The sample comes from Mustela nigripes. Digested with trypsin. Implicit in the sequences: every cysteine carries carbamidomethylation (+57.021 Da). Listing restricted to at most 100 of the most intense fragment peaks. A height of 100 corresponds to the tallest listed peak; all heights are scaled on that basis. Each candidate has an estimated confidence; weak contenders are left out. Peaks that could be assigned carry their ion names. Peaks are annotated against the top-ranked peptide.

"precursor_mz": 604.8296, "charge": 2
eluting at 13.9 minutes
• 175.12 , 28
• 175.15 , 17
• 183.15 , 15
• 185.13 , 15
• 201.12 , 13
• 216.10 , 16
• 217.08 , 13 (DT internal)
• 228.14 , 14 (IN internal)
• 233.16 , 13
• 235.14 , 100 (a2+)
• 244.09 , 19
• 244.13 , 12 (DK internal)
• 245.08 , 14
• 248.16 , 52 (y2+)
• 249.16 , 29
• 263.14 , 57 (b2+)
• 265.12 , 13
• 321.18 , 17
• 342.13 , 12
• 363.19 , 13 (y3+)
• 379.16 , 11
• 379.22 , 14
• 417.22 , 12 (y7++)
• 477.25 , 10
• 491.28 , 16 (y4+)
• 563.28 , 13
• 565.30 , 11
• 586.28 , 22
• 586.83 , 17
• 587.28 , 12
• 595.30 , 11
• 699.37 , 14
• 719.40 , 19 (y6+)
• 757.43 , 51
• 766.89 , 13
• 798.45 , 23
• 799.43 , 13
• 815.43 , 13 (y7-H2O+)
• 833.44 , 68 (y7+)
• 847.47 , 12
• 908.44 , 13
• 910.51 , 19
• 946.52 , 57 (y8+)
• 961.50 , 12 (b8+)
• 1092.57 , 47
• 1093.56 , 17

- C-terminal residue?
  Lysine [K].

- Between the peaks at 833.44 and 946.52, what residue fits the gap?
  The residue mass of leucine or isoleucine (L/I) is 113.08, which matches the gap of 113.08.

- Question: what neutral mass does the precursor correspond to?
  By the relation M = (m/z − 1.00728) × 2, M is 1207.645 Da.

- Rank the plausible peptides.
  {"VYINLDKDTK": "almost certain"}

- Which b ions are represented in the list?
  b2 and b8.

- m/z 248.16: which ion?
  m/z 248.16 is assigned as y2+, that is, the last 2 residues (TK), charge 1+.